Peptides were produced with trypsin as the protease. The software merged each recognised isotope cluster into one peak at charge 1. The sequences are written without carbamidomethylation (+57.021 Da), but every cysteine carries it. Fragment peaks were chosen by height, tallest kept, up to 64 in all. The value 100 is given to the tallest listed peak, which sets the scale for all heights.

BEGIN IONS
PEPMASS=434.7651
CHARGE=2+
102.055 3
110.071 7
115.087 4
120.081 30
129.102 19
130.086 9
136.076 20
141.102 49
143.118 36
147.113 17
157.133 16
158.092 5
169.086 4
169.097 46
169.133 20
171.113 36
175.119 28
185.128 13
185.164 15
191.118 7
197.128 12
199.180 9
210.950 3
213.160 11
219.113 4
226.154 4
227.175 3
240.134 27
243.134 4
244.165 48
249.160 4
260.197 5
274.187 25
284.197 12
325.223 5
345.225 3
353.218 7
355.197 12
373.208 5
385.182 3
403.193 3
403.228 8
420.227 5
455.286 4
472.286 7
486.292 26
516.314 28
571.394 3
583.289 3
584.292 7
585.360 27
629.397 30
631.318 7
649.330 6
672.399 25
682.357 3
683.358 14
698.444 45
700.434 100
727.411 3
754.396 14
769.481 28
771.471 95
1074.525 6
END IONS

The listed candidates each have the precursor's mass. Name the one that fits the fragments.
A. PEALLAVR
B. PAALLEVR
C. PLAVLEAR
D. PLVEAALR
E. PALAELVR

PAALLEVR, option B. Totals of matched b and y ions: 5 for A, 10 for B, 2 for C, 2 for D and 7 for E.

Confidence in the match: 99%
Peak identities: 700.434 y6, 771.471 y7, 141.102 a2, 169.097 b2, 629.397 y5, 175.119 y1, 516.314 y4, 240.134 b3, 274.187 y2, 157.133 int(AL-CO), 185.128 int(AL), 199.180 int(LL-CO), 403.228 y3, 353.218 b4, 325.223 a4, 158.092 y1-NH3, 243.134 int(LE), 455.286 int(LLEV), 102.055 E immonium, 227.175 int(LL)